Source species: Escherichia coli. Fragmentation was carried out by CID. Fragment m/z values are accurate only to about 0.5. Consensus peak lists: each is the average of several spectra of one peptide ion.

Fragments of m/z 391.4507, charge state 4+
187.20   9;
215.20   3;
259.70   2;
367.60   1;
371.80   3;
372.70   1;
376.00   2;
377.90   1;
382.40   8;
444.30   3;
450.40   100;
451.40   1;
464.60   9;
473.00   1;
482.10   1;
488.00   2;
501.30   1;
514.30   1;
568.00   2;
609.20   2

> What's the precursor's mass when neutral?
From (m/z − 1.00728) × 4 we get 1561.774 Da.

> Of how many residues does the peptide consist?
Length: 13 residues.

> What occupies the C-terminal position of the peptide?
K, that is, lysine.

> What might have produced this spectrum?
{"TITIRDESESHFK": "99%"}

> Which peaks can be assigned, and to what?
m/z 450.40: y11^3+
m/z 215.20: b2 +TI
m/z 187.20: a2

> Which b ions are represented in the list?
b2.

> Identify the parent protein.
N(4)-acetylcytidine amidohydrolase (yqfB, P67603), residues 22 to 34.